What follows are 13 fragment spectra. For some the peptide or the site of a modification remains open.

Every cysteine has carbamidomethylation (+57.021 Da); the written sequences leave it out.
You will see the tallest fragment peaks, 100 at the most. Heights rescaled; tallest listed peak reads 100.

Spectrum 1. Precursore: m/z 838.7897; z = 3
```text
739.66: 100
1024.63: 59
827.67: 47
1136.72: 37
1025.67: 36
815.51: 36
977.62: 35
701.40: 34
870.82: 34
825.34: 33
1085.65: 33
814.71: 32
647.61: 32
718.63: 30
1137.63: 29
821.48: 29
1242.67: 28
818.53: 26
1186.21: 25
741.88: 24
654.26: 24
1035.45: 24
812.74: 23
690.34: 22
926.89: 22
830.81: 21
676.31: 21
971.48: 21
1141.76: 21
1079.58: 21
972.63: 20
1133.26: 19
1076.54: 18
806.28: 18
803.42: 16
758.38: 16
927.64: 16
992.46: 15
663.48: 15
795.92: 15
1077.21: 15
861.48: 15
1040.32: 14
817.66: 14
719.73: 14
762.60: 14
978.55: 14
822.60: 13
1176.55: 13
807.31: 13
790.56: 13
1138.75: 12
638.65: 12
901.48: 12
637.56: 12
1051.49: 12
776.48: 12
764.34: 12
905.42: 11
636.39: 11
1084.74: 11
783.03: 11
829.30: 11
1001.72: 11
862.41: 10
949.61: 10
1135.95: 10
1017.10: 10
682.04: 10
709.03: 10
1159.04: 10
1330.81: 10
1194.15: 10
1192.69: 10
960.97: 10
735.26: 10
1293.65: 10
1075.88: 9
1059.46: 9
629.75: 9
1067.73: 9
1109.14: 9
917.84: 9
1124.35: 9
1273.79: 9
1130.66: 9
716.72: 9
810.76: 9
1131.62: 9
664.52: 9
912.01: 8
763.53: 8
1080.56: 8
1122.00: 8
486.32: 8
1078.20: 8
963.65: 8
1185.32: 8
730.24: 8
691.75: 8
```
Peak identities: -
Match: no confident match
Precursor neutral mass: 2513.347 Da

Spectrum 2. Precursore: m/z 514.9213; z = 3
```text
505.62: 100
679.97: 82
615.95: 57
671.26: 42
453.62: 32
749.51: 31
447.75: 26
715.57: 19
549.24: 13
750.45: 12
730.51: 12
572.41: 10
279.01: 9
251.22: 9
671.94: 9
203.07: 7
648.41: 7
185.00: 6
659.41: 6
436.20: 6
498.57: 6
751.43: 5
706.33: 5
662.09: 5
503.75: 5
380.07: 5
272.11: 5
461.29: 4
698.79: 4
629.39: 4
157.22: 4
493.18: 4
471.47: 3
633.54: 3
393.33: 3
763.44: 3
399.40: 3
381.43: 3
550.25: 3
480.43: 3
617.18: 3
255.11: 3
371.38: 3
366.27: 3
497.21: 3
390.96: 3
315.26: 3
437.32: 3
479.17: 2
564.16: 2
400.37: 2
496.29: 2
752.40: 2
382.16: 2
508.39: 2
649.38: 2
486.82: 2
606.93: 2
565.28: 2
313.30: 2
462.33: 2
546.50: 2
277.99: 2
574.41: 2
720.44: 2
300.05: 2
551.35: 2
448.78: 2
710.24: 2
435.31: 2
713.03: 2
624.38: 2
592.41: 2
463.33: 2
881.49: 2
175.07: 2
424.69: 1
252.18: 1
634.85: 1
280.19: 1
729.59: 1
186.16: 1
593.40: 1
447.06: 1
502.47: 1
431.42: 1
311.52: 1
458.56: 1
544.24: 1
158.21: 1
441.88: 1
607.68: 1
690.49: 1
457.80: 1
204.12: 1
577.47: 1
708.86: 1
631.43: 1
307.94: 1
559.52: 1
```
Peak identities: -
Match: unknown
Precursor neutral mass: 1541.742 Da

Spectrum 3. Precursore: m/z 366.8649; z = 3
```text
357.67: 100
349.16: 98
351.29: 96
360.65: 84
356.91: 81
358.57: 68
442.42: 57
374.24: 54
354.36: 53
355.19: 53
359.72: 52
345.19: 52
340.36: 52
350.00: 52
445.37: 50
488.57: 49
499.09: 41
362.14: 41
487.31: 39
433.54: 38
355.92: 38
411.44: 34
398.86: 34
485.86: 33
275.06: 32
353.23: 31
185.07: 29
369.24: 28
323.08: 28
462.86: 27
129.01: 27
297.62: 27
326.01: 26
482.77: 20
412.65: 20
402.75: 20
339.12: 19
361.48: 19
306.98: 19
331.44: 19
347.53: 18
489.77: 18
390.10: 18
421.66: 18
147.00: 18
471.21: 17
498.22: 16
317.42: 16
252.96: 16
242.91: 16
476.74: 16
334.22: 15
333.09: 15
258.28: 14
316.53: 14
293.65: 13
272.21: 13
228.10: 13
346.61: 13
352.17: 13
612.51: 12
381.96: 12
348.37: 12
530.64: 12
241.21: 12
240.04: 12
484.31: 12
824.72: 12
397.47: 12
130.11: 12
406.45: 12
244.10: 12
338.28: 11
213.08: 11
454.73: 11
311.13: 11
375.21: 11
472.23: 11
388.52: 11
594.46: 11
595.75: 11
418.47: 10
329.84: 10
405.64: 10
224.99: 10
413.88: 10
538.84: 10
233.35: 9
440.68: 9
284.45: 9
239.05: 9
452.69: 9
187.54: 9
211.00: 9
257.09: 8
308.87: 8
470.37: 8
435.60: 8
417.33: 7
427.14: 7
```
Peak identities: -
Match: not identified
Precursor neutral mass: 1097.573 Da

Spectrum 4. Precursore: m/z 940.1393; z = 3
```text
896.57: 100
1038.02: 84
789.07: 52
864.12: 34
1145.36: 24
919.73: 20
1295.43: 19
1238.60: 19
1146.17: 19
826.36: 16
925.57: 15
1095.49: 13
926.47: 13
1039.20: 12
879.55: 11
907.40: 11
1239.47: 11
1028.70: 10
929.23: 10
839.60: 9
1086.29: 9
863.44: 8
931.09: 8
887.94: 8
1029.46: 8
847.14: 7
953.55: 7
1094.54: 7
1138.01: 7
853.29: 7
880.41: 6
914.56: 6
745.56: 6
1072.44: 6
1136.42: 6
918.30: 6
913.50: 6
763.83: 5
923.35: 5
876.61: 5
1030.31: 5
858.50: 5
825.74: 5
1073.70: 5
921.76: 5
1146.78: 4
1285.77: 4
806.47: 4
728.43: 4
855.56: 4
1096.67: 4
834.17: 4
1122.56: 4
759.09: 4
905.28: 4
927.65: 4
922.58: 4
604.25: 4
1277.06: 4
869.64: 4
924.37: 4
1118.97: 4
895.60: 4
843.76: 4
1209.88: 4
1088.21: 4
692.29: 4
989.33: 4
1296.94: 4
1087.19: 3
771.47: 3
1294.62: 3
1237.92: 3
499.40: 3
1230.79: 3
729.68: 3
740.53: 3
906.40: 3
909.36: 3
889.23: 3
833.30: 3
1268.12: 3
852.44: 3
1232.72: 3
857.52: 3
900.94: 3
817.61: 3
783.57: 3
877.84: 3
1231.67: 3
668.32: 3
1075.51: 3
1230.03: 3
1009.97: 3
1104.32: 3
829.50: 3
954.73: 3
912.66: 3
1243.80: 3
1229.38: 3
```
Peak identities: -
Match: no confident match
Precursor neutral mass: 2817.396 Da

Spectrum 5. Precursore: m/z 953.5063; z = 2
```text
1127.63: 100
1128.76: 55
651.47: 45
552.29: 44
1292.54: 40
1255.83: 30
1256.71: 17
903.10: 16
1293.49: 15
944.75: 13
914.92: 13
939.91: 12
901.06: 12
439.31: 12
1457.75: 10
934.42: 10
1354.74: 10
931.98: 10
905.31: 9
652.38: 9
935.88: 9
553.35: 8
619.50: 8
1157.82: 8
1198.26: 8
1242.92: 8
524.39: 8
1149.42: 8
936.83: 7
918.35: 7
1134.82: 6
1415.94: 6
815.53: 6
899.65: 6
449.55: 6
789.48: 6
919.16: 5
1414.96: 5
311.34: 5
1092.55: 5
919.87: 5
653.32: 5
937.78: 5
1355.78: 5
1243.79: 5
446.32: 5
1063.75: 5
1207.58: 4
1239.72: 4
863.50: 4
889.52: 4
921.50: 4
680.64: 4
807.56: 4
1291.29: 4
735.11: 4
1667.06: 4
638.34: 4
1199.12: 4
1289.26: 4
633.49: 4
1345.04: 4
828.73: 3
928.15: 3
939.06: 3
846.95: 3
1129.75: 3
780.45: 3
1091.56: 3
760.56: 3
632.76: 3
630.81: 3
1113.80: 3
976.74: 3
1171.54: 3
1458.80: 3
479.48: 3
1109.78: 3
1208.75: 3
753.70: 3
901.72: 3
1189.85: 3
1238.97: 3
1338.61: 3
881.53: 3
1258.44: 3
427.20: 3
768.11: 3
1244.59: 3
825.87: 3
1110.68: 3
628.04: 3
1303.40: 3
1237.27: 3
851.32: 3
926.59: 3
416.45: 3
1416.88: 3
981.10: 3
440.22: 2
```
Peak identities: -
Match: no peptide assigned
Precursor neutral mass: 1904.998 Da

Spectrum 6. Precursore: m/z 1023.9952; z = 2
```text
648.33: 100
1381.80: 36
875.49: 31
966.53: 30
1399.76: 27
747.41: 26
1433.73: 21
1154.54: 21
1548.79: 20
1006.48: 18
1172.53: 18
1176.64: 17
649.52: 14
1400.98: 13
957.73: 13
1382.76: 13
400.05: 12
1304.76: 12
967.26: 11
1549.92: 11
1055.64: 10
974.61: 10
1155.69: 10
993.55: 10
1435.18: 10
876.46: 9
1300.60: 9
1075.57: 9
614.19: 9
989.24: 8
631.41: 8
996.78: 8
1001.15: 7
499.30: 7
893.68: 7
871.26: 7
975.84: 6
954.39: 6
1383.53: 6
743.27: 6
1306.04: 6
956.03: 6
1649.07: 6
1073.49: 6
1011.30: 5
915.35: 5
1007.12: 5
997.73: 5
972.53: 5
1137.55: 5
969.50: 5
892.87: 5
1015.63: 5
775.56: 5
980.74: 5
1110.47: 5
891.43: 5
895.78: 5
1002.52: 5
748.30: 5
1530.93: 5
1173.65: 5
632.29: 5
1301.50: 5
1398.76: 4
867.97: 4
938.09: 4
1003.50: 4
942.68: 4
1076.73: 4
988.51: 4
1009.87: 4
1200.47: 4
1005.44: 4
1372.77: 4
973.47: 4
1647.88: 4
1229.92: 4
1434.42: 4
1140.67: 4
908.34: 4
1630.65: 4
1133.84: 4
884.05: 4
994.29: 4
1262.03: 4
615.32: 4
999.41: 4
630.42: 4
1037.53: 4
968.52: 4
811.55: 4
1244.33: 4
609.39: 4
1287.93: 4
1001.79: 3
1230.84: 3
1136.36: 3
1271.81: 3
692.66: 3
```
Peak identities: -
Match: no confident match
Precursor neutral mass: 2045.976 Da

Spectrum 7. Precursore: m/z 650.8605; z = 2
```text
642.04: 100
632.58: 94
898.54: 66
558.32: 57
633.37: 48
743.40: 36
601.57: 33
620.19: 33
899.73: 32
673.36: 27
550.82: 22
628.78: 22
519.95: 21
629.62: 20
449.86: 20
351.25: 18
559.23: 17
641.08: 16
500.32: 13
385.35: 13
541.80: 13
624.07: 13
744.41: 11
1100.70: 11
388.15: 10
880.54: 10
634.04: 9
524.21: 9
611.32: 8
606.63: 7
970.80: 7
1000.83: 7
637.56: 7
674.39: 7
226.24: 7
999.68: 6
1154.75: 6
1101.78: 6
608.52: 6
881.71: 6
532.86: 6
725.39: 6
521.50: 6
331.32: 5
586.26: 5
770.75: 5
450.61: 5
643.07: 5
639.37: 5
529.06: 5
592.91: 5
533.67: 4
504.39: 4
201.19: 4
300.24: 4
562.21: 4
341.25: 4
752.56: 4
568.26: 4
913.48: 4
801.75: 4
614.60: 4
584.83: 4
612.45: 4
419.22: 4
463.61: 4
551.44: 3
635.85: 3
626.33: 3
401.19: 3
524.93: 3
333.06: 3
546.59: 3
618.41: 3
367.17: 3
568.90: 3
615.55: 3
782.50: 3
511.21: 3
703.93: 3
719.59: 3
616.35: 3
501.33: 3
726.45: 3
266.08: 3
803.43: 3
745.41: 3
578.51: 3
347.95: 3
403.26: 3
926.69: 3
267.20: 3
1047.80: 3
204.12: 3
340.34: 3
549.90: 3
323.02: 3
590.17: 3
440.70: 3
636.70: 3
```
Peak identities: -
Match: not identified
Precursor neutral mass: 1299.706 Da

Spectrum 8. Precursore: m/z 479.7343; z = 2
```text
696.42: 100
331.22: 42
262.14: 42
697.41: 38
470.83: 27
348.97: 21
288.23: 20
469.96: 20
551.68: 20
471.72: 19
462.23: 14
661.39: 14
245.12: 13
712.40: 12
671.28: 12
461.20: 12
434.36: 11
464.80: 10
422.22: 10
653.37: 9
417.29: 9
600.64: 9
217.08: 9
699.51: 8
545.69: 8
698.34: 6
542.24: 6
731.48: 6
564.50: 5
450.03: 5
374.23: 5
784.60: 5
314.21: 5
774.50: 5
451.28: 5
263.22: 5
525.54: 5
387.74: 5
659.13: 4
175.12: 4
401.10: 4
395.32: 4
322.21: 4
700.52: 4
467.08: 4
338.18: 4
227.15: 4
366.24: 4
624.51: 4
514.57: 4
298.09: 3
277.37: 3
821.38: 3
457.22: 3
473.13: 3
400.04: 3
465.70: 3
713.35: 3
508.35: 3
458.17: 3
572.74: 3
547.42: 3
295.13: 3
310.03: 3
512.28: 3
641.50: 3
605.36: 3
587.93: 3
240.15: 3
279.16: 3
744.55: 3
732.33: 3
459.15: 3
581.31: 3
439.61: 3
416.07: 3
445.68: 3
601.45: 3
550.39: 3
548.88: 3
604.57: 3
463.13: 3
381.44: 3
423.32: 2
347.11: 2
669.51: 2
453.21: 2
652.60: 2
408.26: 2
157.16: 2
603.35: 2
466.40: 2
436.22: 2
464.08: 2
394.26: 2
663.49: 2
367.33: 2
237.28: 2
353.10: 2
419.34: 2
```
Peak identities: 175.12 -> y1 +R; 288.23 -> y2 +L; 417.29 -> y3 +E; 661.39 -> y5 +PF; 331.22 -> y5^2; 298.09 -> b3 +[-18.0106]-EGE; 395.32 -> b4 +P; 542.24 -> b5 +F; 671.28 -> b6 +E; 653.37 -> b6-18; 470.83 -> precursor-18^2
Match: [-18.0106]-EGEPFELR (95%)
Precursor error: -1.6 ppm
From protein: Prostaglandin F2 receptor negative regulator (Ptgfrn, Q9WV91)
Position in protein: 161-168
Precursor neutral mass: 957.454 Da

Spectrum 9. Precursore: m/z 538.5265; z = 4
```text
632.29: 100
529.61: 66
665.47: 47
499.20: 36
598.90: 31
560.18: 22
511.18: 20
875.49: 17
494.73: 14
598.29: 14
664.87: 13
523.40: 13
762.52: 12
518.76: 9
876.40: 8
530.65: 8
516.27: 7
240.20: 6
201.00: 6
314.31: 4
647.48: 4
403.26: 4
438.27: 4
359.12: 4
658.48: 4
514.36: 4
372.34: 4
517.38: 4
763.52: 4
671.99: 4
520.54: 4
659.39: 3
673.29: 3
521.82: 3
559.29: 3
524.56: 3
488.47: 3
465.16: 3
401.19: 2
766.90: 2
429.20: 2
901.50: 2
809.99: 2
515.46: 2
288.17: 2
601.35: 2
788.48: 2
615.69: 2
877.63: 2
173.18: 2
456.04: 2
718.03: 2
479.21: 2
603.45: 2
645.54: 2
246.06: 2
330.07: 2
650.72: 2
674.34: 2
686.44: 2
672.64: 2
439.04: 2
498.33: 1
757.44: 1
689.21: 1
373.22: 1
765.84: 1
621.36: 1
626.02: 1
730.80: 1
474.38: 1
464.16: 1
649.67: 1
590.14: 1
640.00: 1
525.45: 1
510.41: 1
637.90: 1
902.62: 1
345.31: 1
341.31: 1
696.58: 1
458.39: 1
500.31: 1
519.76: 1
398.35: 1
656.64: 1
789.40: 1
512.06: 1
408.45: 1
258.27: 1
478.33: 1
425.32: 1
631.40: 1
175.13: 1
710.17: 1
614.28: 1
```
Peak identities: -
Match: none found
Precursor neutral mass: 2150.077 Da

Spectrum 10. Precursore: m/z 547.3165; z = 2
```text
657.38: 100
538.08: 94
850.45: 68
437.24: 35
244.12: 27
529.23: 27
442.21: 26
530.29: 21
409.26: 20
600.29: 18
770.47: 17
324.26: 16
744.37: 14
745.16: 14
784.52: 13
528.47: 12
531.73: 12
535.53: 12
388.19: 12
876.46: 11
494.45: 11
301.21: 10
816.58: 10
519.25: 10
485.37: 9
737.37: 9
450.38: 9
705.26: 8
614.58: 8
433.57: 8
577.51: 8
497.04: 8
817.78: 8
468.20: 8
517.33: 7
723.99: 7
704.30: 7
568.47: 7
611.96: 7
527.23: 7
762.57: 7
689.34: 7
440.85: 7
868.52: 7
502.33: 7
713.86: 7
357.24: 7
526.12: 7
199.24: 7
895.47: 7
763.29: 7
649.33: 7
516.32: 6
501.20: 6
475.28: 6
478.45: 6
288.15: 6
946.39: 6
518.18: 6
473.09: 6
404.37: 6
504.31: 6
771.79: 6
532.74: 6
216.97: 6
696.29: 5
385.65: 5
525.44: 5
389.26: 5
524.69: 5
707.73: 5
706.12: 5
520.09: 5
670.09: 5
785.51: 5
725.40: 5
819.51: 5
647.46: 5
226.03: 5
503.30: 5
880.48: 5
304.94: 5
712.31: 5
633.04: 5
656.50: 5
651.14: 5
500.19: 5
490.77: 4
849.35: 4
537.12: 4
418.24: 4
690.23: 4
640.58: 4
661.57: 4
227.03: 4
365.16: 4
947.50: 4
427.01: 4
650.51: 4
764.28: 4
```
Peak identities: 244.12 -> y2 +PK; 357.24 -> y3 +I; 485.37 -> y4 +Q; 600.29 -> y5 +D; 657.38 -> y6 +G; 770.47 -> y7 +L; 442.21 -> y8^2 +L; 324.26 -> b3 +[-17.0265]-QVL; 437.24 -> b4 +L; 494.45 -> b5 +G; 737.37 -> b7 +DQ; 850.45 -> b8 +I; 409.26 -> a4; 538.08 -> precursor-18^2
Match: [-17.0265]-QVLLGDQIPK (99%)
Precursor error: +0.5 ppm
From protein: Proteasome subunit beta type-6 (Psmb6, Q60692)
Position in protein: 220-229
Precursor neutral mass: 1092.618 Da

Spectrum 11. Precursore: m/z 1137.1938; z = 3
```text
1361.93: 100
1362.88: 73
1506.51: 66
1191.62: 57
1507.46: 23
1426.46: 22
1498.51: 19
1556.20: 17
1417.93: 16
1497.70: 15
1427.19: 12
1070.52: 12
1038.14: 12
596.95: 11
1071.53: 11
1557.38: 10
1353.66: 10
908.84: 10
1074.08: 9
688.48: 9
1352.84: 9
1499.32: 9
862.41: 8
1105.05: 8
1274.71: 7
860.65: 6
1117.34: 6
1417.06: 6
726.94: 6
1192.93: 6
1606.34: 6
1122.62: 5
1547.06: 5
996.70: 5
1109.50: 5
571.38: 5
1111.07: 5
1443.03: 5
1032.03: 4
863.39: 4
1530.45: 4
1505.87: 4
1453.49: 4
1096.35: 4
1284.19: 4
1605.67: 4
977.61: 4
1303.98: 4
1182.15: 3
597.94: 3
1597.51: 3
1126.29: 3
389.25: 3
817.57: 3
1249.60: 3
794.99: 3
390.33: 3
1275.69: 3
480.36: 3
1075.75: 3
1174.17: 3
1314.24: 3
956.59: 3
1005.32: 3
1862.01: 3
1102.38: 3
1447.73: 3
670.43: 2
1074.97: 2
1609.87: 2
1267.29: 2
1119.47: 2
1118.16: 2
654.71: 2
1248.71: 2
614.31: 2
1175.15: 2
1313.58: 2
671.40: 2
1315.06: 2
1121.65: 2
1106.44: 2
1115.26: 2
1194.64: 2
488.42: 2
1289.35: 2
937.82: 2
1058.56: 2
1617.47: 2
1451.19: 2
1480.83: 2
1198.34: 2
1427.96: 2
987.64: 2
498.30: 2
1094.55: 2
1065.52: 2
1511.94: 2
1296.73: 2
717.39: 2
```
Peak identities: -
Match: none found
Precursor neutral mass: 3408.560 Da

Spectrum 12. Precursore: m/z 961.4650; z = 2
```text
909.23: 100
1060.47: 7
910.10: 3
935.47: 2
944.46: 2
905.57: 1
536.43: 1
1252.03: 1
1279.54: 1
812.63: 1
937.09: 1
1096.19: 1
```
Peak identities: -
Match: none found
Precursor neutral mass: 1920.915 Da

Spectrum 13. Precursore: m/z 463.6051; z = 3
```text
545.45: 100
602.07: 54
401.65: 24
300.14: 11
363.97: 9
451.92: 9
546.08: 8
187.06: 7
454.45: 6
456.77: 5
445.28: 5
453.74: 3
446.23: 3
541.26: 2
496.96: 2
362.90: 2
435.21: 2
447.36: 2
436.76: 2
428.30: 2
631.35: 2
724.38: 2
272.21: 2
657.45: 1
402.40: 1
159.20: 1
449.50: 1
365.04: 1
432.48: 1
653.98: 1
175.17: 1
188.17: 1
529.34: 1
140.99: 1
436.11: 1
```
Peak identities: -
Match: none found
Precursor neutral mass: 1387.793 Da

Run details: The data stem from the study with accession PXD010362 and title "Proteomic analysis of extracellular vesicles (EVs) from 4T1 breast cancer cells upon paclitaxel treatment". The sample is from Mus musculus. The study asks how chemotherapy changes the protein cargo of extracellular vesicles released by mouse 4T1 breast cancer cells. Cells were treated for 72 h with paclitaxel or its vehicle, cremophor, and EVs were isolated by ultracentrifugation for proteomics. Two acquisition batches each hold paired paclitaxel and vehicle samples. What were the spectra measured on? LTQ Orbitrap Elite. Fragment tolerance: 0.5 m/z.